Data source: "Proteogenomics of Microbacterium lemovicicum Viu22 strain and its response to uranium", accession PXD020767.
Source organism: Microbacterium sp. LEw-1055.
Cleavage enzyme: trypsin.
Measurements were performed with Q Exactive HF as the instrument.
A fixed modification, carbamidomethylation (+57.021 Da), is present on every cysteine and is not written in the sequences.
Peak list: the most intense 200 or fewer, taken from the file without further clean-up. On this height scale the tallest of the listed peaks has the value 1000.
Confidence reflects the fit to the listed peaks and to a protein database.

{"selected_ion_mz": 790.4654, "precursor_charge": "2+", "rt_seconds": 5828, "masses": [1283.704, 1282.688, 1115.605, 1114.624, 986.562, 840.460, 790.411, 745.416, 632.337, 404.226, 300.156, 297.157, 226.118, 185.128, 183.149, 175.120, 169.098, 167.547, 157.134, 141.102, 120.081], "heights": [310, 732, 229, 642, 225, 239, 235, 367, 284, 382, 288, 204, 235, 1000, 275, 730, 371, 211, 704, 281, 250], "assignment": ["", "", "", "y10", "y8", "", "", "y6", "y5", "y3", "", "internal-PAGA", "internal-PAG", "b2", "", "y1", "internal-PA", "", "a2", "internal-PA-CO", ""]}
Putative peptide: IALPAGAQLIIDTQR
ID confidence: 0.99
Elemental formula: C70H122N20O21 | Theoretical neutral mass: 1578.9093 Da | Mass error: +4.4 ppm | Explained intensity: 66% | Backbone bonds with an ion: 7 of 14 | Residues the ladder does not order: I1-A2, L3-A5, G6-A7, Q8-L9, I11-D12, T13-Q14